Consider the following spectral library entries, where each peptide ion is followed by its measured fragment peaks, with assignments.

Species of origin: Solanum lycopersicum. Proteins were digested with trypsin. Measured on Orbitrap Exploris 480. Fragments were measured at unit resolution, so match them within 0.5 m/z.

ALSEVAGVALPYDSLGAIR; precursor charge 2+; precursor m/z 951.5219
- [136.07,6%] imm Y
- [175.09,17%] y(1)
- [183.06,6%]
- [185.14,10%] b(2)
- [199.04,7%]
- [217.04,8%]
- [228.11,9%]
- [239.10,8%]
- [254.12,7%] b(3)-H2O
- [288.19,5%] y(2)
- [299.18,8%]
- [313.15,5%]
- [316.17,9%]
- [341.14,6%]
- [342.22,7%] y(3)-NH3
- [383.08,12%] b(4)-H2O
- [384.25,6%]
- [387.17,6%]
- [393.27,6%]
- [398.23,6%] y(4)-H2O
- [401.19,6%] b(4)
- [412.24,5%]
- [413.21,6%]
- [416.25,9%] y(4)
- [426.30,7%]
- [429.07,5%]
- [437.28,5%]
- [440.23,8%]
- [441.28,8%]
- [444.20,5%]
- [454.39,7%]
- [455.25,9%]
- [458.16,5%]
- [466.23,5%]
- [472.16,7%]
- [482.12,5%]
- [483.34,7%]
- [484.58,7%]
- [497.20,9%]
- [500.30,6%] b(5)
- [503.25,7%]
- [511.21,5%]
- [515.30,5%]
- [525.32,8%]
- [526.27,5%]
- [527.21,5%]
- [529.16,5%]
- [543.25,5%] a(6)
- [551.50,6%]
- [552.36,5%]
- [553.19,7%]
- [554.33,5%]
- [577.49,6%]
- [583.09,7%]
- [596.23,6%]
- [600.25,5%] a(7)
- [615.24,5%]
- [616.37,32%] y(6)
- [617.18,5%] y(6) isotope
- [624.34,5%]
- [628.44,8%] b(7)
- [632.34,5%]
- [633.32,6%]
- [681.32,7%]
- [695.22,6%]
- [696.60,5%]
- [700.43,8%]
- [727.38,7%] b(8)
- [731.43,5%] y(7)
- [746.87,5%]
- [751.31,5%]
- [771.18,7%]
- [780.20,7%]
- [787.30,5%]
- [798.43,7%] b(9)
- [799.94,5%]
- [804.31,6%]
- [895.39,8%]
- [910.55,5%]
- [966.43,7%]
- [991.53,100%] y(9)
- [992.56,48%] y(9) isotope
- [993.45,13%]
- [1086.93,5%]
- [1104.66,39%] y(10)
- [1105.57,22%] y(10) isotope
- [1106.72,7%]
- [1137.44,6%]
- [1175.65,76%] y(11)
- [1176.62,45%] y(11) isotope
- [1177.57,7%]
- [1274.67,12%] y(12)
- [1275.72,6%] y(12) isotope
- [1331.70,50%] y(13)
- [1332.83,32%] y(13) isotope
- [1333.70,6%]
- [1402.71,40%] y(14)
- [1403.77,30%] y(14) isotope
- [1404.83,6%]
- [1502.84,6%]
Probability correct: 99%

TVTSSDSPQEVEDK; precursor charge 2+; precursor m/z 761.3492
- [129.02,10%]
- [136.00,23%]
- [161.13,10%]
- [173.08,100%] a(2)
- [201.11,47%] b(2)
- [262.11,15%] y(2)
- [283.01,9%]
- [297.06,11%]
- [298.84,21%]
- [300.02,11%]
- [301.01,19%]
- [302.09,16%]
- [336.07,9%]
- [355.11,15%]
- [357.07,10%]
- [358.98,9%]
- [371.15,9%] b(4)-H2O
- [372.22,10%]
- [373.13,23%] y(3)-H2O
- [391.20,17%] y(3)
- [415.13,9%]
- [416.94,10%]
- [440.12,10%]
- [451.23,9%]
- [464.83,11%]
- [490.18,30%] y(4)
- [505.06,11%]
- [507.77,9%]
- [514.94,11%]
- [517.77,11%]
- [525.88,10%]
- [531.48,9%]
- [535.42,11%]
- [536.99,13%]
- [540.14,31%]
- [541.16,10%]
- [542.36,10%]
- [549.04,12%]
- [550.81,9%]
- [551.75,12%]
- [555.85,15%]
- [557.89,12%]
- [558.81,20%]
- [564.15,19%]
- [566.99,9%]
- [569.40,11%]
- [572.75,11%]
- [574.02,13%]
- [576.19,14%]
- [580.53,12%]
- [581.44,10%]
- [584.71,15%]
- [588.05,9%]
- [594.12,11%]
- [602.09,16%]
- [604.62,10%]
- [605.89,9%]
- [607.62,11%]
- [608.53,11%]
- [610.62,10%]
- [613.85,9%]
- [615.62,9%]
- [622.07,10%]
- [623.27,12%]
- [628.96,11%]
- [629.98,13%]
- [638.54,10%]
- [642.02,10%]
- [647.25,16%]
- [648.27,20%]
- [649.19,17%]
- [652.26,10%]
- [665.48,11%]
- [667.41,9%]
- [670.48,12%]
- [677.64,10%]
- [703.02,11%]
- [707.61,13%]
- [743.37,14%]
- [824.54,12%]
- [832.52,12%]
- [834.55,10%]
- [836.50,9%]
- [837.30,11%]
- [844.41,60%] y(7)
- [845.38,14%] y(7) isotope
- [931.47,48%] y(8)
- [932.46,17%] y(8) isotope
- [960.65,9%]
- [998.38,11%]
- [1028.42,10%] y(9)-H2O
- [1046.42,36%] y(9)
- [1094.62,10%]
- [1133.54,32%] y(10)
- [1134.47,15%] y(10) isotope
- [1202.49,9%] y(11)-H2O
- [1220.48,50%] y(11)
- [1221.50,15%] y(11) isotope
- [1321.61,47%] y(12)
- [1322.49,25%] y(12) isotope
Probability correct: 99%